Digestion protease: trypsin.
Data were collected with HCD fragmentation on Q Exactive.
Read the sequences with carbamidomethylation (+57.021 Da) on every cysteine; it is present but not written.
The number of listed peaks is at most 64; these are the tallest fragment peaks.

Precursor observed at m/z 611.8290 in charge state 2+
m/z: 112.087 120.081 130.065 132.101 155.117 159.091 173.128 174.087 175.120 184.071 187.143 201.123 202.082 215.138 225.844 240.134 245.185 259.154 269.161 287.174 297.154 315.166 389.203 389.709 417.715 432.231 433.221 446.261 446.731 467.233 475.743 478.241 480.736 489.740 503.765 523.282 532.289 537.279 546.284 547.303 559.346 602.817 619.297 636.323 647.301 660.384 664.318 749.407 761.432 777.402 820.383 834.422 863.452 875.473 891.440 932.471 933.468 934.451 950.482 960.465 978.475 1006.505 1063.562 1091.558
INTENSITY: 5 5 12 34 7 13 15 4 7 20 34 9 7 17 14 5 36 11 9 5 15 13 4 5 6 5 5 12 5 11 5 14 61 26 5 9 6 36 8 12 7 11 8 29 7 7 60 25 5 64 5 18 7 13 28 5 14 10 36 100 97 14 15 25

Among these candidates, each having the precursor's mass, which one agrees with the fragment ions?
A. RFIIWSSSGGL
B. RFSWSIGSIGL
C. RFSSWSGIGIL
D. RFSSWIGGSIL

D.

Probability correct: 0.99
Peak annotations:
ion	m/z
b9-H2O	960.47
b9	978.48
b6	777.40
b9-H2O(2+)	480.74
b5	664.32
a9	950.48
y2	245.19
b10-H2O(2+)	537.28
y1	132.10
a5	636.32
b8	891.44
b9(2+)	489.74
a6	749.41
b10	1091.56
internal GGS-H2O	184.07
b7	834.42
a10	1063.56
internal SI-CO	173.13
b4	478.24
internal IGGS	315.17
immonium W	159.09
y5	446.26
internal SI	201.12
b10(2+)	546.28
y6	559.35
internal GGS	202.08
a8	863.45
b7(2+)	417.72
immonium R-NH3	112.09
immonium F	120.08
b6(2+)	389.20